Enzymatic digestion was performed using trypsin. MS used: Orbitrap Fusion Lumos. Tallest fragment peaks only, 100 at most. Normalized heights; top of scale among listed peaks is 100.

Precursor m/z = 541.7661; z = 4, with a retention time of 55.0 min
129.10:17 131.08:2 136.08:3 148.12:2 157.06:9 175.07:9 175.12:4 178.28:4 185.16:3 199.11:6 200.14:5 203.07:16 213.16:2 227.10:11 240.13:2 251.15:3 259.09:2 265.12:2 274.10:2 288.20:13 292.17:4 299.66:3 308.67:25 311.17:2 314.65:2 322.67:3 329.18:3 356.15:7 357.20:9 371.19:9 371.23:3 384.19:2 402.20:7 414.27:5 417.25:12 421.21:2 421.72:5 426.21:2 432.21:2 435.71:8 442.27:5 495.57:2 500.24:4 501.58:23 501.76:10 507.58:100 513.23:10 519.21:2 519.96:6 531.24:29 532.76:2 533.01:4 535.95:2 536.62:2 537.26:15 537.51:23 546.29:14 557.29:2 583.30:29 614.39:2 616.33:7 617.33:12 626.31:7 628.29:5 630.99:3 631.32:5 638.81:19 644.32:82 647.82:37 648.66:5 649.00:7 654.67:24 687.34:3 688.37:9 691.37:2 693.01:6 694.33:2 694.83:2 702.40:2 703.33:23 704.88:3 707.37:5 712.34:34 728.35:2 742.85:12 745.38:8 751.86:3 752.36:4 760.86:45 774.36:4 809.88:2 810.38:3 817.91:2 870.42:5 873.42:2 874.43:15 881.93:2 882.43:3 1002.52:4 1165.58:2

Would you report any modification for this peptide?
Nope.

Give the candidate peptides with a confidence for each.
SDAKEIPEEYKEQAEELR, high, 99%

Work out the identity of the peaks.
y1 (175.12); y2 (288.20); y3 (417.25); y4 (546.29); y5 (617.33); y6 (745.38); y7 (874.43); y8 (1002.52); y8^2 (501.76); y9 (1165.58); y9^2 (583.30); y10^2 (647.82); y10^3 (432.21); y11^2 (712.34); y12^2 (760.86); y12^3 (507.58); y14^2 (881.93); y15^3 (630.99); y16^3 (654.67); y17^3 (693.01); b2 (203.07); b3 (274.10); b4 (402.20); b5 (531.24); b6 (644.32); b6^2 (322.67); b7^2 (371.19); b8 (870.42); b8^2 (435.71); b9^2 (500.24); b13^2 (774.36); b14^2 (809.88); y6-NH3 (728.35); y10-H2O^2 (638.81); y11-H2O^2 (703.33); y12-H2O^2 (751.86); y12-NH3^2 (752.36); b4-H2O (384.19); b5-H2O (513.23); b6-H2O (626.31); a2 (175.07); a6 (616.33); p-H2O^4 (537.26); p-NH3^4 (537.51); PE-CO internal (199.11); AK internal (200.14); PE internal (227.10); EE internal (259.09); YK internal (292.17); AKE-H2O internal (311.17); AKE internal (329.18); PEE internal (356.15); KEI internal (371.23); EYK internal (421.21); AKEI internal (442.27); PEEY internal (519.21); Y immonium (136.08); y15^3 iso1 (631.32); b14^2 iso1 (810.38); y14^2 iso1 (882.43)

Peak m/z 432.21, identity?
The annotation at m/z 432.21 is y10^3, which stands for the last 10 residues (EYKEQAEELR), charge 3+.